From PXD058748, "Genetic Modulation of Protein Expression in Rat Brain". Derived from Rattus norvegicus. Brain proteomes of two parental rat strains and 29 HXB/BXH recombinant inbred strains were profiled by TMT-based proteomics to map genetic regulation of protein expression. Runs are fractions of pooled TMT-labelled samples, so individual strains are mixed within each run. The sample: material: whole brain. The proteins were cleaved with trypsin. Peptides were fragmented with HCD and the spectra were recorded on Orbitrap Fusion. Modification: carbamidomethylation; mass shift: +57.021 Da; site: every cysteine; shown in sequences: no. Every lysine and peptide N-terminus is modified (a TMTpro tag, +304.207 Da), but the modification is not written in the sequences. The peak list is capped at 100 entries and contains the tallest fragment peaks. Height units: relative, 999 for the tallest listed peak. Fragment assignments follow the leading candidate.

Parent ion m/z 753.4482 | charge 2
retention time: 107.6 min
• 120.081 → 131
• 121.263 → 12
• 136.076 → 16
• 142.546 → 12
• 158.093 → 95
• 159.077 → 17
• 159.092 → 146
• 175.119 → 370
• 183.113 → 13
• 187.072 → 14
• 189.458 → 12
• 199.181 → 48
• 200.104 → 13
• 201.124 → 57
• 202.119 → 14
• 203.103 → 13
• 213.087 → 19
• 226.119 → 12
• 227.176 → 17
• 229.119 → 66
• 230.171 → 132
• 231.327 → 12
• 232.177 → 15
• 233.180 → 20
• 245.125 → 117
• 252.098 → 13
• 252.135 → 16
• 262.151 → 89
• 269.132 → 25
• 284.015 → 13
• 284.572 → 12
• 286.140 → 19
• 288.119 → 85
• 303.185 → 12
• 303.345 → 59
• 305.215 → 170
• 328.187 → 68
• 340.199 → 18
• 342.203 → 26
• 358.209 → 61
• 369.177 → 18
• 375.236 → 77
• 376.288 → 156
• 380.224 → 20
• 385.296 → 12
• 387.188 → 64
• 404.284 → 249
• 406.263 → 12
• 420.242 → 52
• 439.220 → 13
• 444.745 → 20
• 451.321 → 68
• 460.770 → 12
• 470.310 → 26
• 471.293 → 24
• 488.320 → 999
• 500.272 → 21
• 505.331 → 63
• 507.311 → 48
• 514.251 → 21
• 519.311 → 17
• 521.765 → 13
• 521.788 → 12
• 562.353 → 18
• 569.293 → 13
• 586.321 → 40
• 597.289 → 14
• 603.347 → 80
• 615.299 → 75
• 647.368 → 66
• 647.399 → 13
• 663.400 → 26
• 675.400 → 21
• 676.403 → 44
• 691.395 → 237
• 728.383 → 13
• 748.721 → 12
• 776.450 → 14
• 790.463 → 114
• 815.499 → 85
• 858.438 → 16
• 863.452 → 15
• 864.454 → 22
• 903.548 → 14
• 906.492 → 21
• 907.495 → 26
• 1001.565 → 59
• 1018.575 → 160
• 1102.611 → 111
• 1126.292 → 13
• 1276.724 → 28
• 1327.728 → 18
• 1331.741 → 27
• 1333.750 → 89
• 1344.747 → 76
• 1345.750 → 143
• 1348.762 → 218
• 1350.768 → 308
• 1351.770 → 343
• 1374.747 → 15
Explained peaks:
175.119  y1
262.151  y2
375.236  y3
488.320  y4
603.347  y5
815.499  y7
1001.565  y9
1102.611  y10
404.284  b1
505.331  b2
562.353  b3
691.395  b4
790.463  b5
903.548  b6
1018.575  b7
158.093  y1-NH3
245.125  y2-NH3
358.209  y3-NH3
470.310  y4-H2O
471.293  y4-NH3
586.321  y5-NH3
376.288  a1
663.400  a4
159.077  TG internal
183.113  LS-H2O internal
187.072  GE internal
199.181  IL-CO internal
201.124  LS internal
227.176  IL internal
229.119  EV internal
286.140  GEV internal
288.119  TGE internal
328.187  VLD internal
342.203  EVL internal
387.188  TGEV internal
305.215  tag ion
Best candidate: VTGEVLDILSR
Est. probability: 99%
Modifications: only the fixed ones
Chemical formula: C60[13C]7H117N15[15N]2O21
Calculated mass: 1504.8785 Da
Backbone bonds with an ion: 10 of 10
Observed mass: 1504.882 Da